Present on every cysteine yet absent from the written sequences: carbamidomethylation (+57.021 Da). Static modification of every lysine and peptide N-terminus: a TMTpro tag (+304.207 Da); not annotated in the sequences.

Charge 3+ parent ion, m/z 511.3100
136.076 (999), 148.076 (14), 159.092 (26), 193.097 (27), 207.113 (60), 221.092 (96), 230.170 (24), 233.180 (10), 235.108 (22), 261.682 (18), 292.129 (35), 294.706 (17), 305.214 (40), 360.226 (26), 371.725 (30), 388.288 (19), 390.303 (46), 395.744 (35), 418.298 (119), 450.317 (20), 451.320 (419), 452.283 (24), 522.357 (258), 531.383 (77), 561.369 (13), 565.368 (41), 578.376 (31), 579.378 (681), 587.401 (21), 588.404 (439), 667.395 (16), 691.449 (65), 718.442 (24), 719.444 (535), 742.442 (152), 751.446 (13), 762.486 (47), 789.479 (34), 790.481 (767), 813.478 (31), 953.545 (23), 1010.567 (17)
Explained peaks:
136.076	immonium Y
193.097	int. YG-CO
207.113	int. AY-CO
221.092	int. YG
235.108	int. AY
261.682	y(2)(2+)
292.129	int. AYG
305.214	whole tag
371.725	y(4)(2+)
390.303	a(1)
418.298	b(1)
451.320	y(1)
522.357	y(2)
531.383	b(2)
561.369	y(3)-H2O
579.378	y(3)
588.404	b(3)
691.449	a(4)
719.444	b(4)
742.442	y(4)
762.486	a(5)
790.481	b(5)
813.478	y(5)
953.545	b(6)
1010.567	b(7)
Hits:
1) IIGMAYGAK (99%)
Formula: C58[13C]14H120N12[15N]4O17S
Calculated monoisotopic mass: 1530.9089 Da
Matched intensity: 93%
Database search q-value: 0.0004
Protein: ATP synthase F(0) complex subunit e, mitochondrial (Atp5me, Q06185)
Order not fixed by the main ion series: none

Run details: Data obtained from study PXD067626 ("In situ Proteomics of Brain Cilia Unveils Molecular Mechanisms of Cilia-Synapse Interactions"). Organism(s): Mus musculus. Sample details: extract: streptavidin-enriched biotinylated proteins; fraction: fraction 11. The protease used was trypsin. Fragment ions were generated by HCD.